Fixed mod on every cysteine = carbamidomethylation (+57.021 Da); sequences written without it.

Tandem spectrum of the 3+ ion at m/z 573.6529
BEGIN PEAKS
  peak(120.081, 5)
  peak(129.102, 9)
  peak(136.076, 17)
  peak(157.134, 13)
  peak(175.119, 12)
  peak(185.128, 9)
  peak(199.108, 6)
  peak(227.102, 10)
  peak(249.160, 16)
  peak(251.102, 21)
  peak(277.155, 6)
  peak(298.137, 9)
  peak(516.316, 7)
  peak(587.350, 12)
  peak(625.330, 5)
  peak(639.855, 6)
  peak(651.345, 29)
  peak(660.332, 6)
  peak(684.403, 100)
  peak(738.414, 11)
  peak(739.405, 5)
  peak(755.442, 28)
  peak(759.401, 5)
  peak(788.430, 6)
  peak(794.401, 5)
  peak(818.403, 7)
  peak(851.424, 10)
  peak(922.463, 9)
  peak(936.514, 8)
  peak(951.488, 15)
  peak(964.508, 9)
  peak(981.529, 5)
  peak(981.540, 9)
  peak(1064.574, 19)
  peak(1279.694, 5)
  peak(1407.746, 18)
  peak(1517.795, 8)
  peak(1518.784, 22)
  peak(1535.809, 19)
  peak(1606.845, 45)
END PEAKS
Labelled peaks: y1 at 175.119 | y4 at 516.316 | y5 at 587.350 | y6 at 684.403 | y7 at 755.442 | y9 at 981.540 | y13 at 1407.746 | b7 at 738.414 | b9 at 964.508 | a9 at 936.514 | int. PEA at 298.137 | int. PTKPSN at 625.330
Proposed peptide: LPTKPSNPEAPALLDR
Probability correct: 90%
Modified residues: none
Elemental formula: C76H127N21O24
Matched intensity: 40%
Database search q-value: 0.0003
Taxon: Arabidopsis thaliana
Neutral mass: 1717.937 Da
Stretches of unproven order: L1-T3, K4-N7, P8-E9, L13-D15

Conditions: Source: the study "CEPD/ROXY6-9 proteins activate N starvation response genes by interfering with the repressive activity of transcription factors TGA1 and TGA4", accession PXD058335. Species: Arabidopsis thaliana. Roots labeled with 150 µM biotin for 1 h; streptavidin bead enrichment of biotinylated proteins, SDS-PAGE in-gel trypsin digest, C18 StageTip cleanup; nanoLC-MS/MS on Q Exactive HF, DDA top10 HCD. The sample: strain: Col-0; material: root; treatment: biotin 150 µM, 1 h; extract: streptavidin pull-down of biotinylated proteins. The enzyme used for digestion was trypsin. What were the spectra measured on? Q Exactive HF. Fragment peaks have been charge-reduced to 1+ wherever their charge could be determined.